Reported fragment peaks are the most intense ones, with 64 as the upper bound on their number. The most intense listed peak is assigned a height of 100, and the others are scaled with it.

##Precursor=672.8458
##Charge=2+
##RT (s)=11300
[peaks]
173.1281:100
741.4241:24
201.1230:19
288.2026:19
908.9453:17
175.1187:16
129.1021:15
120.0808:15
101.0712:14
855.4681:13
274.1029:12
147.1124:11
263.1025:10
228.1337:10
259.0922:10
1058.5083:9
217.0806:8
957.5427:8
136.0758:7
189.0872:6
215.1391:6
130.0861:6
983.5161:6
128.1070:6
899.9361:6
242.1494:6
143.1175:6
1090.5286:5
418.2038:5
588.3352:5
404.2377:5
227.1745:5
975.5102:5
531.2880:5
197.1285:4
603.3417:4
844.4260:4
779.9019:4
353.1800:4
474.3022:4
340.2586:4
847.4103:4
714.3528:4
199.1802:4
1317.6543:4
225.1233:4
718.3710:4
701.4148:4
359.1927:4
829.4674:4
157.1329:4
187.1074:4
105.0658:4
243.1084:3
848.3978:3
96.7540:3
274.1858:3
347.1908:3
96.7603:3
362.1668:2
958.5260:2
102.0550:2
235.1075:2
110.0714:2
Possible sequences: {"FDVQNPIINER": "firm"}
Chemical formula: C59H93N17O19; Calculated mass: 1343.6834 Da; Mass error: -4.7 ppm; Bond coverage: 7 of 10; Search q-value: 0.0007; Observed mass: 1343.677 Da; Stretches of unproven order: F1-D2, P6-I7, N9-E10
Ions assigned: 101.07 is immonium Q, 102.06 is immonium E, 120.08 is immonium F, 175.12 is y(1), 235.11 is a(2), 263.10 is b(2), 362.17 is b(3), 418.20 is y(3), 531.29 is y(4), 741.42 is y(6), 855.47 is y(7), 983.52 is y(8)
Probable second peptide in the scan: SIEEIQNLDKEDESLVR (3+), giving 201.12 is b(2), 274.19 is y(2), 474.30 is y(4), 603.34 is y(5), 718.37 is y(6), 847.41 is y(7), 975.51 is y(8), 1090.53 is y(9), 1317.65 is y(11)

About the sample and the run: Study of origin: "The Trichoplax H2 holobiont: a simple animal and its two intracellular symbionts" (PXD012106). Derived from Trichoplax sp. H2. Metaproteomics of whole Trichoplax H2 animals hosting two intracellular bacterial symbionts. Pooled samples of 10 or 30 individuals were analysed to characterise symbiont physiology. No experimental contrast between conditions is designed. Protease: trypsin. Fragment spectra were generated by HCD and measured on Q Exactive.